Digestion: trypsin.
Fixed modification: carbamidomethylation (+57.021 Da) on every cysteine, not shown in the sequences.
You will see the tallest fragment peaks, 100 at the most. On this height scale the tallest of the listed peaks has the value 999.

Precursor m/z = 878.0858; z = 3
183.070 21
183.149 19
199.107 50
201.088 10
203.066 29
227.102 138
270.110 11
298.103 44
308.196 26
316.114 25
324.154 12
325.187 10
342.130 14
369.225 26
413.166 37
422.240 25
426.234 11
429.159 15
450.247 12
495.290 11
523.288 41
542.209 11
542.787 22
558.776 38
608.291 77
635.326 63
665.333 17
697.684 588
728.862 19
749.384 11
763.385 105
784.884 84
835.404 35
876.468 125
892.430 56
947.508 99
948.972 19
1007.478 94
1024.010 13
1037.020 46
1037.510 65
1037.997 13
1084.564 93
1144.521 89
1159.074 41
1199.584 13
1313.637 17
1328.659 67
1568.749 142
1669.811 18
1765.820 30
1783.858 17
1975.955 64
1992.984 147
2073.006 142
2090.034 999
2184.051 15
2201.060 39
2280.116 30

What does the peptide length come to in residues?
Its length is 24 residues.

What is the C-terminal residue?
Arginine (R).

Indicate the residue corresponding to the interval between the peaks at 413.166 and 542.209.
A difference of 129.043 is observed; it matches glutamate (E), residue mass 129.043.

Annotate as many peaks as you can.
450.25,y3
635.33,y5
763.39,y6
876.47,y7
947.51,y8
1084.56,y9
542.79,y9²⁺
1199.58,y10
1313.64,y11
1568.75,y14
784.88,y14²⁺
1669.81,y15
835.40,y15²⁺
1783.86,y16
892.43,y16²⁺
948.97,y17²⁺
1159.07,y21²⁺
201.09,b2
316.11,b3
413.17,b4
542.21,b5
1765.82,y16-H2O
1975.96,y18-H2O
2073.01,y19-H2O
1037.02,y19-H2O²⁺
1037.51,y19-NH3²⁺
298.10,b3-H2O
1144.52,b11-NH3
308.20,internal PPI
324.15,internal PEP
325.19,internal PIN
342.13,internal DPE
422.24,internal PPIN
426.23,internal PINT
429.16,internal SDPE
523.29,internal PPINT

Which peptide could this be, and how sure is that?
[+42.0106]-ASDPEPPINTPSANDHAIQGQFQR, 0.99